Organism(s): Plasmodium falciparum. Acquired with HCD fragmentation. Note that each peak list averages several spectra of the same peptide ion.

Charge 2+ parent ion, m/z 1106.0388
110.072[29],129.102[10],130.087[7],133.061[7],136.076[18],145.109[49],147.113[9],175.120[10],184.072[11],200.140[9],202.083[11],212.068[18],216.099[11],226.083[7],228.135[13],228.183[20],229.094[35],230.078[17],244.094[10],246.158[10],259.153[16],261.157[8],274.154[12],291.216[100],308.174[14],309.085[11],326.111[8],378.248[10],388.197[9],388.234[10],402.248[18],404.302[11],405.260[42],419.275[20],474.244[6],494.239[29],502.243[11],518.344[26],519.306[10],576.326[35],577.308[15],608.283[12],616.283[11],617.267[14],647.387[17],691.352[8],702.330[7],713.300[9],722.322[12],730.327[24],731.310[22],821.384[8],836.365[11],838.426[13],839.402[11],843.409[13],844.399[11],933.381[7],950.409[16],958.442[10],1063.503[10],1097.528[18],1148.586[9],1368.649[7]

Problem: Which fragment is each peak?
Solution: 291.22 (y1 +K(itraq4)); 419.28 (y2 +Q); 518.34 (y3 +V); 647.39 (y4 +E); 1148.59 (y8); 308.17 (b1 +(itraq4)-Y); 494.24 (b3 +AD); 608.28 (b4 +N); 722.32 (b5 +N); 836.37 (b6 +N); 950.41 (b7 +N); 1063.50 (b8 +I); 402.25 (y2-NH3); 933.38 (b7-NH3); 1097.53 (p-NH3++); 136.08 (imm(Y)); 145.11 (tag ion)

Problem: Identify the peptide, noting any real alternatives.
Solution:
- (itraq4)-YADNNNNIC(cam)NNIEVQK(itraq4) - 99%

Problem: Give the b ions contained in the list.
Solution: b1, b3, b4, b5, b6, b7 and b8.

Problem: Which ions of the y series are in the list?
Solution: y1, y2, y3, y4 and y8.